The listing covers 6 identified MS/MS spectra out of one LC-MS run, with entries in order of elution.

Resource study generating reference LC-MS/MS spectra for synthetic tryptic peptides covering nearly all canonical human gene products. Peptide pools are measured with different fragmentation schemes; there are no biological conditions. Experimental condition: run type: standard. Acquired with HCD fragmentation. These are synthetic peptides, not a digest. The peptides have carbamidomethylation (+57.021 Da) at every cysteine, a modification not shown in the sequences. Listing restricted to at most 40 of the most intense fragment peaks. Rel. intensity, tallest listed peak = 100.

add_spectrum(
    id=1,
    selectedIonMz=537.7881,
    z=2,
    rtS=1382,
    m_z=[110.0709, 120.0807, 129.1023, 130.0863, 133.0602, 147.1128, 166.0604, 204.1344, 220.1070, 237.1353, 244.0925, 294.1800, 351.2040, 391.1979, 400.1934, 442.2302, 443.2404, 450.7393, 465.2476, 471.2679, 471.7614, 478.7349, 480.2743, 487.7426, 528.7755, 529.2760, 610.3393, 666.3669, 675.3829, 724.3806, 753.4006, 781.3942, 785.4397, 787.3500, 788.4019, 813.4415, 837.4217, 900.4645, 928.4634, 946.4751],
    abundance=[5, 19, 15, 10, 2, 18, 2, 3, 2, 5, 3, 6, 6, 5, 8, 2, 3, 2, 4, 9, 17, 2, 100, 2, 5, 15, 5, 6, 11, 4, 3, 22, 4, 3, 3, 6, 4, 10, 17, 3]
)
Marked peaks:
147.1128 → y1 +K
294.1800 → y2 +F
351.2040 → y3 +G
465.2476 → y4 +N
675.3829 → y6 +PL
480.2743 → y8++ +QR
244.0925 → b2 +DQ
400.1934 → b3 +R
724.3806 → b6 +PLN
781.3942 → b7 +G
391.1979 → b7++
928.4634 → b8 +F
129.1023 → y1-H2O
130.0863 → y1-NH3
471.7614 → y8-NH3++
753.4006 → a7
900.4645 → a8
529.2760 → p-NH3++
120.0807 → imm(F)
Plausible peptides:
* DQRPLNGFK, very strong
Modifications: none | Molecular formula: C47H75N15O14 | Matched intensity: 79% | Precursor neutral mass: 1073.562 Da

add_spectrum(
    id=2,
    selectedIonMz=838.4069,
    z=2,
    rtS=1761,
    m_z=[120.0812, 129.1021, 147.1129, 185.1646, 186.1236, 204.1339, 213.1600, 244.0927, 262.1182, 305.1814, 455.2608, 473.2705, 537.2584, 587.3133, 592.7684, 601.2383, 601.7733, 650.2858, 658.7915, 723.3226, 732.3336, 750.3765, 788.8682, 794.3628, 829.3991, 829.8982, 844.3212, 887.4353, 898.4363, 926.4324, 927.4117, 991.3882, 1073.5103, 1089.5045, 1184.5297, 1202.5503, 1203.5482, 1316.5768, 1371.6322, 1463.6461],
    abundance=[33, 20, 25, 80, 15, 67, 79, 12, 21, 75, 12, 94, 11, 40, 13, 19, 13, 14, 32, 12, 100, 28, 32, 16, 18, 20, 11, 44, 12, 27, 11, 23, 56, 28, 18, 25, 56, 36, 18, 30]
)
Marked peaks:
147.1129 → y1 +K
204.1339 → y2 +G
305.1814 → y3 +T
473.2705 → y5 +PA
587.3133 → y6 +N
750.3765 → y7 +Y
887.4353 → y8 +H
1073.5103 → y10 +GE
537.2584 → y10++
1202.5503 → y11 +E
601.7733 → y11++
1316.5768 → y12 +N
658.7915 → y12++
1463.6461 → y13 +F
732.3336 → y13++
788.8682 → y14++ +L
213.1600 → b2 +VL
926.4324 → b8
1089.5045 → b9 +Y
1203.5482 → b10 +N
1371.6322 → b12 +PA
129.1021 → y1-H2O
186.1236 → y2-H2O
455.2608 → y5-H2O
1184.5297 → y11-H2O
592.7684 → y11-H2O++
650.2858 → y12-NH3++
723.3226 → y13-H2O++
185.1646 → a2
898.4363 → a8
829.3991 → p-H2O++
829.8982 → p-NH3++
244.0927 → internal NE
262.1182 → internal FN
120.0812 → imm(F)
Plausible peptides:
* VLFNEGEHYNPATGK, very strong
Modifications: none | Molecular formula: C75H110N20O24 | Matched intensity: 94% | Precursor neutral mass: 1674.799 Da

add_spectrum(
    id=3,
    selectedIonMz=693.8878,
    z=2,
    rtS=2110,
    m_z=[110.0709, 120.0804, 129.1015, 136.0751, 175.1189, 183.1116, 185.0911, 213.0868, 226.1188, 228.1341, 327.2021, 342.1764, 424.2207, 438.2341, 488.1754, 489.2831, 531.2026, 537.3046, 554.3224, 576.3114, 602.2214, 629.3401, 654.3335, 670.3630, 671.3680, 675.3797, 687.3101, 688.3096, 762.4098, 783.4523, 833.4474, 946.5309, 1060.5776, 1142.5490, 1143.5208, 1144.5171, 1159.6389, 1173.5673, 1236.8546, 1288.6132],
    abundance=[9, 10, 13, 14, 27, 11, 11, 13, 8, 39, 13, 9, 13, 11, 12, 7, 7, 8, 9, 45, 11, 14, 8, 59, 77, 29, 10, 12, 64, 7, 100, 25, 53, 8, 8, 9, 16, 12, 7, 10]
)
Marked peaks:
175.1189 → y1 +R
489.2831 → y5
576.3114 → y6 +S
675.3797 → y7 +V
762.4098 → y8 +S
833.4474 → y9 +A
946.5309 → y10 +L
1060.5776 → y11 +N
1159.6389 → y12 +V
228.1341 → b3 +GAV
327.2021 → b4 +V
554.3224 → b6 +NL
424.2207 → b5-NH3
537.3046 → b6-NH3
Plausible peptides:
* GAVVNLASVSSGAVR, very strong
Modifications: none | Molecular formula: C58H103N19O20 | Matched intensity: 54% | Precursor neutral mass: 1385.761 Da

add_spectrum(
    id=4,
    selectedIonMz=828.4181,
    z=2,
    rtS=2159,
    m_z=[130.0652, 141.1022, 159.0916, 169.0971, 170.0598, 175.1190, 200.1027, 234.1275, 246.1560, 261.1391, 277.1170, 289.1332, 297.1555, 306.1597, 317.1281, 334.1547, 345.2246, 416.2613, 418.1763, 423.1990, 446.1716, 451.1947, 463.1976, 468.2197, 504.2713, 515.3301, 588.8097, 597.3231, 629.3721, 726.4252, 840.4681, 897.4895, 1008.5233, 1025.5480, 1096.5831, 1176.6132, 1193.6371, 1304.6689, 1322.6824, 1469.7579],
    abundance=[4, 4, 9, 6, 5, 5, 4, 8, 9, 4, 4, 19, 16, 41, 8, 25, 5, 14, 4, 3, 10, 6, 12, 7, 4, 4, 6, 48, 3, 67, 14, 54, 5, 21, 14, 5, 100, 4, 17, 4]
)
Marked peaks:
175.1190 → y1 +R
246.1560 → y2 +A
345.2246 → y3 +V
416.2613 → y4 +A
515.3301 → y5 +V
629.3721 → y6 +N
726.4252 → y7 +P
840.4681 → y8 +N
897.4895 → y9 +G
1025.5480 → y10 +Q
1096.5831 → y11 +A
1193.6371 → y12 +P
597.3231 → y12++
1322.6824 → y13 +E
1469.7579 → y14 +F
334.1547 → b2 +WF
463.1976 → b3 +E
1008.5233 → y10-NH3
1176.6132 → y12-NH3
588.8097 → y12-NH3++
1304.6689 → y13-H2O
306.1597 → a2
141.1022 → internal PA-CO
169.0971 → internal PA
200.1027 → internal AQ
277.1170 → internal FE
297.1555 → internal PAQ
468.2197 → internal PAQGN
159.0916 → imm(W)
Plausible peptides:
* WFEPAQGNPNVAVAR, very strong
Modifications: none | Molecular formula: C75H110N22O21 | Matched intensity: 88% | Precursor neutral mass: 1654.822 Da

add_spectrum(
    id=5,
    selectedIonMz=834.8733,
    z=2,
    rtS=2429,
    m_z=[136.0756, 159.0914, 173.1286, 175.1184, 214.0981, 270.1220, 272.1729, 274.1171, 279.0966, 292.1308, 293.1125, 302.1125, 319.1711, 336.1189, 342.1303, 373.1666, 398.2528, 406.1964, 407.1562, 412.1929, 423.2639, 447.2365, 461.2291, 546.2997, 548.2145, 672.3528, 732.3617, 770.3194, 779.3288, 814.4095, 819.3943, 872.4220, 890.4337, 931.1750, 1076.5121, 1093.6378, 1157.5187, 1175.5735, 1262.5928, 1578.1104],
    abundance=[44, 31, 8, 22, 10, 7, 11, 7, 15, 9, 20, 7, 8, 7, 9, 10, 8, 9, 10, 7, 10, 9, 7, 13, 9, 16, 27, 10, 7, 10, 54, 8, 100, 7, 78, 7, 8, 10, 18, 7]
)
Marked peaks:
175.1184 → y1 +R
319.1711 → y3 +SG
447.2365 → y4 +Q
546.2997 → y5 +V
732.3617 → y7 +GE
819.3943 → y8 +S
890.4337 → y9 +A
1076.5121 → y10 +W
1262.5928 → y11 +W
292.1308 → b3 +AGY
407.1562 → b4 +D
872.4220 → y9-H2O
274.1171 → b3-H2O
279.0966 → internal YD
302.1125 → internal DW
336.1189 → internal GYD
373.1666 → internal WW
136.0756 → imm(Y)
159.0914 → imm(W)
Plausible peptides:
* AGYDWWASGEVQSGR, very strong
Modifications: none | Molecular formula: C74H101N21O24 | Matched intensity: 71% | Precursor neutral mass: 1667.732 Da

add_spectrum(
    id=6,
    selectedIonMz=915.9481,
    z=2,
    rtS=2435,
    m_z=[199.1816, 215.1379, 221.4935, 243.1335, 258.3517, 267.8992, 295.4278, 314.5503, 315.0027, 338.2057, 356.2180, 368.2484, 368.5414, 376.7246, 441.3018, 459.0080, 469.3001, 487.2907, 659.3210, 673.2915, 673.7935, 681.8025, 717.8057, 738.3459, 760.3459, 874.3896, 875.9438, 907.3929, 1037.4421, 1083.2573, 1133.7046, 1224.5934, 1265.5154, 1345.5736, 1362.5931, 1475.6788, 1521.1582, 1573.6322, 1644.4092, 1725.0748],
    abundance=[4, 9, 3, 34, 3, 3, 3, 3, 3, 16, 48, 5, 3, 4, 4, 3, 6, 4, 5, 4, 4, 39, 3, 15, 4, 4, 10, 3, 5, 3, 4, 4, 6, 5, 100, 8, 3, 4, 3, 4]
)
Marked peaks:
760.3459 → y6
874.3896 → y7 +N
1037.4421 → y8 +Y
1362.5931 → y11 +PNN
681.8025 → y11++
1475.6788 → y12 +L
738.3459 → y12++
243.1335 → b2 +EI
356.2180 → b3 +L
469.3001 → b4 +L
1345.5736 → y11-NH3
673.2915 → y11-NH3++
338.2057 → b3-H2O
215.1379 → a2
673.7935 → y11-NH3++ isotope
Plausible peptides:
* EILLPNNYNAYESYK, strong
Modifications: none | Molecular formula: C84H123N19O27 | Matched intensity: 75% | Precursor neutral mass: 1829.882 Da